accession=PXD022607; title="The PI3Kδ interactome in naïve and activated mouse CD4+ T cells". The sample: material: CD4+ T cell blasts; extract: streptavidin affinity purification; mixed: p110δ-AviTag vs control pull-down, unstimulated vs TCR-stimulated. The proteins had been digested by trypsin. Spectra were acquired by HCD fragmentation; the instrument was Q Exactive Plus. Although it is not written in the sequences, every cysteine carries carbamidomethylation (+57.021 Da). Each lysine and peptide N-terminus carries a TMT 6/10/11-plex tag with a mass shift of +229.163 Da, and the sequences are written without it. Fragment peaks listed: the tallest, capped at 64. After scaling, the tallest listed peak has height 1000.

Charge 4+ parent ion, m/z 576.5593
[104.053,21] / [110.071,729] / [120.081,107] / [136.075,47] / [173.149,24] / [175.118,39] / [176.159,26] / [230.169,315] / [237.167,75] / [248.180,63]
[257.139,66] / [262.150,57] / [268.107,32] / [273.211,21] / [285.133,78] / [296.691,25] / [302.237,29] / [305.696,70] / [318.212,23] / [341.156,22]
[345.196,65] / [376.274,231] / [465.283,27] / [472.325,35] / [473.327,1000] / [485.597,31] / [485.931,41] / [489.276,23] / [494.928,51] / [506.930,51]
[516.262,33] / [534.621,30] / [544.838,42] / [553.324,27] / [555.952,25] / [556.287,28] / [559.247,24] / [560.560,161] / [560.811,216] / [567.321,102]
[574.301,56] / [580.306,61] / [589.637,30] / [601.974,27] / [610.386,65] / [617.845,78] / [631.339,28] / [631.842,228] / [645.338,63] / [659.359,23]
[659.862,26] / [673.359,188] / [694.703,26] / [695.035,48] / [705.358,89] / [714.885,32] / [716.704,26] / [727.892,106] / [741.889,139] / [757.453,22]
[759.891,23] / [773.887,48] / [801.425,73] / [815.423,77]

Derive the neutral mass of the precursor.
2302.208 Da = 4 × (m/z − 1.00728).

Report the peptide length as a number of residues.
It contains 13 residues.

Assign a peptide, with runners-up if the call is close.
DTQAMKEM(ox)HFHPK [98%]

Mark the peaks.
y2 = 473.327; Imm-H = 110.071; tag ion = 230.169; y1 = 376.274; b7^2+ = 631.842; p-CH4SO^4+ 13C = 560.811; p-CH4SO^4+ = 560.560; Imm-F = 120.081; b6^2+ = 567.321; b8^2+ = 705.358; internal-HF = 285.133; y2^2+ = 237.167; y3^2+ = 305.696; internal-HF-CO = 257.139; b1 = 345.196; y3 = 610.386; b4 = 645.338; b3 = 574.301; b9^2+ = 773.887; b9^3+ = 516.262; b3-H2O = 556.287; y4 = 757.453; Imm-M = 104.053

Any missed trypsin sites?
1 (after K6).

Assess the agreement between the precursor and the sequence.
m/z calculated: 576.5615. Resulting error: -3.9 ppm.

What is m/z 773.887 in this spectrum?
m/z 773.887 corresponds to b9^2+, i.e. the first 9 residues (DTQAMKEMH), charge 2+.

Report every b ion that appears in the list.
b1, b3, b4, b6, b7, b8 and b9.